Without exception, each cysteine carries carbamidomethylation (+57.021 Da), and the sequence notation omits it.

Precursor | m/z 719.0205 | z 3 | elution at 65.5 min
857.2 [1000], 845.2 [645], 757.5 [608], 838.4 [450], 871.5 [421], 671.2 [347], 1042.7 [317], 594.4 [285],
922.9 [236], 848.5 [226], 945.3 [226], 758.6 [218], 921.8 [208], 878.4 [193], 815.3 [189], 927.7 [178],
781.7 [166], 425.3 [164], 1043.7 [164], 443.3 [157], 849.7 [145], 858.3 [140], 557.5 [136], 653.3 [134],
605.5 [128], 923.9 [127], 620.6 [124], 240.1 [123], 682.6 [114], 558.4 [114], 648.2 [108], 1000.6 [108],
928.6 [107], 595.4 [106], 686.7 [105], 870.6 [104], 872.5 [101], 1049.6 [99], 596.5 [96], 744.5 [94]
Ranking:
#1 EQGQPFQGQLS(+27.99)GLYYNGLK - 90%
Modified residues: formylation on S11
Elemental formula: C97H143N25O31
Calculated mass: 2154.0382 Da
Error: +0.7 ppm
Observed mass: 2154.040 Da
Residues whose order the peaks leave open: E1-Q4, P5-Q7, G8-Q9, Y15-K19
Peaks accounted for: 594.4 -> y5 | 757.5 -> y6 +Y | 870.6 -> y7 +L | 927.7 -> y8 +G | 1042.7 -> y9 +S(+27.99) | 671.2 -> y12++ +GQL | 857.2 -> y15++ +PFQ | 443.3 -> b4 | 815.3 -> b7 +PFQ | 1000.6 -> b9 +GQ | 557.5 -> b10++ +L | 781.7 -> b14++ | 425.3 -> b4-H2O | 595.4 -> y5 13C | 758.6 -> y6 13C | 928.6 -> y8 13C | 1043.7 -> y9 13C

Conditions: Species in the dataset: Mus musculus and Rattus norvegicus. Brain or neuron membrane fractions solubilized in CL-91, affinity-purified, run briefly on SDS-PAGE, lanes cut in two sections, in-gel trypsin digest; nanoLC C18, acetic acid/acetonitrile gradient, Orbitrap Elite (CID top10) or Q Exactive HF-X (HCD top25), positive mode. Sample conditions: material: brain membrane fraction; treatment: affinity purification with anti-NRX1-3; method: Orbitrap Elite, CID top10. Proteins were digested with trypsin. Fragmentation type: CID. Low-resolution MS/MS; allow 0.5 m/z on fragment masses.